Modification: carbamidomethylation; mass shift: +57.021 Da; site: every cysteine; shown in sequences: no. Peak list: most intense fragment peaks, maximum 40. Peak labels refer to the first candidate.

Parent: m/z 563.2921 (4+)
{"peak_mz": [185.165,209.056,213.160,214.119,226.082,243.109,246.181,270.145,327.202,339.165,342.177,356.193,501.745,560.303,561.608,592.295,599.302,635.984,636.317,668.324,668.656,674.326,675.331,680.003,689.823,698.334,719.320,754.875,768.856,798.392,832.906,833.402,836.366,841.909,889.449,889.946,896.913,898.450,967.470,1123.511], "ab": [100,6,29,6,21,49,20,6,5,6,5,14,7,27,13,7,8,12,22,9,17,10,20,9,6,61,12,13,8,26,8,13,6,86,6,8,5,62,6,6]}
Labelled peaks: 185.165 a2 | 841.909 y15++ | 898.450 y16++ | 698.334 y12++ | 243.109 internal NQ | 213.160 b2 | 560.303 y5 | 798.392 y14++ | 675.331 y6 | 246.181 y2 | 356.193 internal NQL | 754.875 y13++ | 561.608 y15+++ | 833.402 y15-NH3++ | 680.003 y18+++ | 832.906 y15-H2O++ | 889.946 y16-H2O++ iso1 | 599.302 y16+++ | 592.295 y10++ | 889.449 y16-H2O++ | 214.119 internal VN | 689.823 y12-NH3++ | 342.177 internal VNQ | 327.202 b3
Proposed peptide: LVNQLSSLPDRNTHN(deam)GQEVK
Estimated confidence: very strong
Modifications: deamidation on N15; Precursor error: -0.3 ppm; Explained intensity: 79%; Bonds covered: 11 of 19; Protein: GTP cyclohydrolase 1 (folE, Q55759); Organism: Synechocystis sp.; Neutral mass: 2249.139 Da

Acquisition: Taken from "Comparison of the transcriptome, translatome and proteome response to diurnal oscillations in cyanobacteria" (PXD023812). Biological source: Synechocystis sp. PCC 6803 substr. GT-I. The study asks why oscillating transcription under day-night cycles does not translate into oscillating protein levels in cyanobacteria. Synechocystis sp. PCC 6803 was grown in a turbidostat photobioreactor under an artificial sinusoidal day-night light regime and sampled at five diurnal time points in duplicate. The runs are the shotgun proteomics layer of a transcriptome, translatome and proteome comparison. The sample: strain: PCC 6803 substrain GT-I; material: cells; medium: BG-11; setting: turbidostat photobioreactor, artificial day-night light regime, 7% CO2. Protein cleavage by trypsin. Spectra were acquired by HCD fragmentation; the instrument was Q Exactive HF.